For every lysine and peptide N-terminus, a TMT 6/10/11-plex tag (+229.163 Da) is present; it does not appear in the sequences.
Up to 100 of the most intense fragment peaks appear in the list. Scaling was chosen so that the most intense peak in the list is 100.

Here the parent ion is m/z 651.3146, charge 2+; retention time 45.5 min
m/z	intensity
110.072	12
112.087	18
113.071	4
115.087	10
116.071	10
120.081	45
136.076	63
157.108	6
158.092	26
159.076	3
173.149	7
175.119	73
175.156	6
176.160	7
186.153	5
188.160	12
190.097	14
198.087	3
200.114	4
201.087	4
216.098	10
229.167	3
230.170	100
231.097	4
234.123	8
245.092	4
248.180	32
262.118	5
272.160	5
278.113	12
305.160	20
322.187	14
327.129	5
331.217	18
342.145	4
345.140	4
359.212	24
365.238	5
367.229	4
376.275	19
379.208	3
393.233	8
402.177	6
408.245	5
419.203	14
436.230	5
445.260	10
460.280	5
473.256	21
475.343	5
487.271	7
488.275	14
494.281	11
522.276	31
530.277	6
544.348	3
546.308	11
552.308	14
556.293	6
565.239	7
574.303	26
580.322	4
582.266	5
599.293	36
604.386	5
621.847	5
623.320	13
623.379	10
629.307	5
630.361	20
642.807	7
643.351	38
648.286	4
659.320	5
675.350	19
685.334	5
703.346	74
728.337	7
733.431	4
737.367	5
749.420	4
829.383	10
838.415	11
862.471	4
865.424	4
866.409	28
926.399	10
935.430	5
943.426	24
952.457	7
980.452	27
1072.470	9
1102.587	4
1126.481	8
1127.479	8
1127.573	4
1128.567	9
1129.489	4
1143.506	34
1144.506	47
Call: ENTEYNFR
Est. probability: 99%
Could also be: none
PTMs: only the fixed ones; Formula: C54[13C]4H85N14[15N]O19; Calculated monoisotopic mass: 1300.6251 Da; Precursor error: -8.0 ppm; From protein: Titin (TTN, A0A5F5PKC5); Organism: Equus caballus; Order not fixed by the main ion series: none
Interpreted peaks: y(1) at 175.119, y(2) at 322.187, y(3) at 436.230, y(4) at 599.293, y(5) at 728.337, y(6) at 829.383, y(7) at 943.426, b(1) at 359.212, b(2) at 473.256, b(3) at 574.303, b(4) at 703.346, b(5) at 866.409, b(6) at 980.452, y(1)-H2O at 157.108, y(1)-NH3 at 158.092, y(2)-NH3 at 305.160, y(3)-NH3 at 419.203, y(4)-NH3 at 582.266, y(7)-NH3 at 926.399, b(3)-H2O at 556.293, b(4)-H2O at 685.334, a(1) at 331.217, a(2) at 445.260, a(3) at 546.308, a(4) at 675.350, a(5) at 838.415, a(6) at 952.457, parent-NH3(2+) at 642.807, int. NT-H2O at 198.087, int. NT at 216.098, int. TE at 231.097, int. NF-CO at 234.123, int. NF at 262.118, int. YN at 278.113, int. NTE-H2O at 327.129, int. NTE at 345.140, imm R-NH3 at 112.087, imm F at 120.081, imm Y at 136.076, intact tag at 230.170

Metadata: Material from Equus caballus was analysed. Sample details: strain: Thoroughbred; material: gluteus medius muscle; mixed groups: 5 RER-susceptible and 5 control horses in one TMT11 multiplex. Protease: trypsin. The mass spectrometer was Q Exactive HF.